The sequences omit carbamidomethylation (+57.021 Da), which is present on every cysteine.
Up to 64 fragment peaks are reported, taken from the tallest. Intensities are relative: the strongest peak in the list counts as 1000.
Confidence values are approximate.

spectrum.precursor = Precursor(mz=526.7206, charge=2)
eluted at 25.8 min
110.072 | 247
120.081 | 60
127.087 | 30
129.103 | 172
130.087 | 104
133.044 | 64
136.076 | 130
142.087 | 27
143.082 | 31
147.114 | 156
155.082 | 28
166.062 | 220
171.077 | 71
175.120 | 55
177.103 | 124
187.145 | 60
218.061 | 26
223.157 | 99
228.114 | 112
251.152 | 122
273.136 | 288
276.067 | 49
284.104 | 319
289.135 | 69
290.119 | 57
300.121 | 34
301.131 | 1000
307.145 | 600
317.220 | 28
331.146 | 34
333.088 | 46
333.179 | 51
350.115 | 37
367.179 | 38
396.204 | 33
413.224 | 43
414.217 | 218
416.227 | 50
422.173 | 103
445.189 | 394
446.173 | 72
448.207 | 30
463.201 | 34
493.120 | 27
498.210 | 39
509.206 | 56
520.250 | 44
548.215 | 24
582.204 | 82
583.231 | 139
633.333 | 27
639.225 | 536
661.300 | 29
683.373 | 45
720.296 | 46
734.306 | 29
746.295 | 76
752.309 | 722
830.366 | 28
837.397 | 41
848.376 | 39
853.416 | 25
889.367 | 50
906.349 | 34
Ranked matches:
  YHLGCN(+0.98)CK: confident
Chemical formula: C43H65N13O14S2 | Calculated monoisotopic mass: 1051.4215 Da | Precursor error: +4.9 ppm | Species: Homo sapiens | Neutral mass: 1051.427 Da
Assigned peaks:
110.07 → imm H
129.10 → y1-H2O+
130.09 → y1-NH3+
133.04 → imm C(cam)
136.08 → imm Y
147.11 → y1+
218.06 → internal GC
223.16 → internal HL-CO
251.15 → internal HL
273.14 → a2+
276.07 → internal CN(+0.98)
289.14 → y2-H2O+
290.12 → y2-NH3+
301.13 → b2+
307.15 → y2+
331.15 → internal LGC
333.09 → internal GCN(+0.98)
396.20 → b3-H2O+
414.22 → b3+
422.17 → y3+
445.19 → y7++
446.17 → internal LGCN(+0.98)
493.12 → internal GCN(+0.98)C
582.20 → y4+
639.23 → y5+
746.30 → b6+
752.31 → y6+
889.37 → y7+

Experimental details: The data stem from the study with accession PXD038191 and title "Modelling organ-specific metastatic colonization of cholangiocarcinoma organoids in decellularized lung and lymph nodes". Sample species: Homo sapiens. Sample conditions: material: decellularized lung tissue. Cleaved with trypsin. Spectra were acquired by HCD fragmentation; the instrument was Orbitrap Fusion Lumos.